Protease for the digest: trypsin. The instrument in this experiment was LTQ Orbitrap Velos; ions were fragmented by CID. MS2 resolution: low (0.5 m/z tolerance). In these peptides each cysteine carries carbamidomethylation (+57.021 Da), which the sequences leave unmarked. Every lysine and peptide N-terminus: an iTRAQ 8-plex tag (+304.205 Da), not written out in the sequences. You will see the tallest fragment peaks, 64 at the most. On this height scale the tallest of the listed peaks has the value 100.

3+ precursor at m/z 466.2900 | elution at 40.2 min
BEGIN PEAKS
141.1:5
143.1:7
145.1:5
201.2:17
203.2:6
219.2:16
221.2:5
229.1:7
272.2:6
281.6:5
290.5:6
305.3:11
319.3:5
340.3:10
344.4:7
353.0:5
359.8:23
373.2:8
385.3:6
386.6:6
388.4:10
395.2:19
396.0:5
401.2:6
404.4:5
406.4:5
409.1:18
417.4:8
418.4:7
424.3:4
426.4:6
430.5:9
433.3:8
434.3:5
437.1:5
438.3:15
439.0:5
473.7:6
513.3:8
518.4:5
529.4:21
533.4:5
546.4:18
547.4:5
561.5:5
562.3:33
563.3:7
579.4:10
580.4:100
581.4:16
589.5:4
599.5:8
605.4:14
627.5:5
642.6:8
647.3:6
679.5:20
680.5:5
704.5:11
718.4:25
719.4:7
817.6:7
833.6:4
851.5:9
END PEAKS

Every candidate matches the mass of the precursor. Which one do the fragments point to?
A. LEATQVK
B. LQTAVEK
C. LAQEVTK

B, sequence LQTAVEK.

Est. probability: 0.95
Interpreted peaks: {"340.3": "y3^2+", "359.8": "b4^2+", "417.4": "y5-H2O^2+", "426.4": "y5^2+", "433.3": "y1-H2O", "518.4": "a2", "529.4": "b2-NH3", "546.4": "b2", "547.4": "b2 isotope", "562.3": "y2-H2O", "563.3": "y2-H2O isotope", "580.4": "y2", "581.4": "y2 isotope", "679.5": "y3", "680.5": "y3 isotope", "718.4": "b4", "719.4": "b4 isotope", "817.6": "b5", "851.5": "y5"}